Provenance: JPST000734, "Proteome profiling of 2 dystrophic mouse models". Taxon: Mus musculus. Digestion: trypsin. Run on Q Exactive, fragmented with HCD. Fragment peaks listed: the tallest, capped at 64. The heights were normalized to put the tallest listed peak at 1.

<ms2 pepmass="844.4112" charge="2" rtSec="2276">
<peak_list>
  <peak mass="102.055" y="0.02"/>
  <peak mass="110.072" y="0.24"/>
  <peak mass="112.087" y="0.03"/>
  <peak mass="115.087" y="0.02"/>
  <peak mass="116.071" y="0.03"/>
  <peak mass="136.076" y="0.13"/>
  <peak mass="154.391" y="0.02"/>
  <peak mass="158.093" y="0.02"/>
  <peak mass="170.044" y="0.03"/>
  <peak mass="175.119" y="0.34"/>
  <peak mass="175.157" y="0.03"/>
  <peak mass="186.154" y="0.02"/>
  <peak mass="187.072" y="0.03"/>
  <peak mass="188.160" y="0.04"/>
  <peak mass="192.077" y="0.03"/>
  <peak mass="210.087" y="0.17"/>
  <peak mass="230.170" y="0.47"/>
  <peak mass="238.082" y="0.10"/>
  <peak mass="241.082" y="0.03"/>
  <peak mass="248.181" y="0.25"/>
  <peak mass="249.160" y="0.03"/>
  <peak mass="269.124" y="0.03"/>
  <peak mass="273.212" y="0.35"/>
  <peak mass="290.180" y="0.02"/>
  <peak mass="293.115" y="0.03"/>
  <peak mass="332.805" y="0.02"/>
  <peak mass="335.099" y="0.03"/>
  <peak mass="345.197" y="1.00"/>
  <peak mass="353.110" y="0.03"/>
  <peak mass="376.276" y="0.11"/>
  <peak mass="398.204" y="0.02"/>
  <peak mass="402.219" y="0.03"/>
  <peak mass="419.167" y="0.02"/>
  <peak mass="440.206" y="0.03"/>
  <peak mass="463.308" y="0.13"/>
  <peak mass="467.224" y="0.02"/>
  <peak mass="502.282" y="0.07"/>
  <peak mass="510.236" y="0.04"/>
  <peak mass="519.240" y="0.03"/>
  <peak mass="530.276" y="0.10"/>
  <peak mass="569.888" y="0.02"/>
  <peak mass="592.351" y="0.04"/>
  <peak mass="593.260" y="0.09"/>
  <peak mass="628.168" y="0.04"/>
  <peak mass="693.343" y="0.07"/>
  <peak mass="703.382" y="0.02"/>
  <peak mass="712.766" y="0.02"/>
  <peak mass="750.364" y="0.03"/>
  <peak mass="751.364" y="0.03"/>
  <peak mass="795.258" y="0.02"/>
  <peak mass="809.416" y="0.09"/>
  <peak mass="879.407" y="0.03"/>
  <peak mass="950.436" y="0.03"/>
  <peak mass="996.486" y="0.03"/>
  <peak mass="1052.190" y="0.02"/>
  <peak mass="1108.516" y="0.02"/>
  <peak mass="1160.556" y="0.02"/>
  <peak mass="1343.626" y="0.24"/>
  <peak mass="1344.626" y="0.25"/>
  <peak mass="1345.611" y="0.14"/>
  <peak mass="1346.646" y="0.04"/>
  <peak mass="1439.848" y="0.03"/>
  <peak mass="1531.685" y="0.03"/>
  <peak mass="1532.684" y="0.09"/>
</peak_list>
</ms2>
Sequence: [TMT6plex]-N[Deamidated]GQYGEASALYER [99%]
Modifications: a TMT 6/10/11-plex tag on the N-terminus and deamidation on N1 | Molecular formula: C70[13C]4H111N18[15N]O26 | Calculated mass: 1686.8052 Da | Mass error: +1.6 ppm | Share of listed intensity explained: 53% | Cleavages seen: 10 of 12 | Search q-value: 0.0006 | Protein's organism: Mus musculus | Neutral mass: 1686.808 Da
Matched peaks:
mz,ion
102.055,Imm-E
112.087,Imm-R-NH3
136.076,Imm-Y
158.093,y1-NH3+
175.119,y1+
230.170,intact tag
345.197,b1+
402.219,b2+
467.224,y3+
502.282,a3+
530.276,b3+
693.343,b4+
750.364,b5+
809.416,y7+
879.407,b6+
950.436,b7+
1108.516,b9+
1343.626,y12+
1344.626,y12+ 13C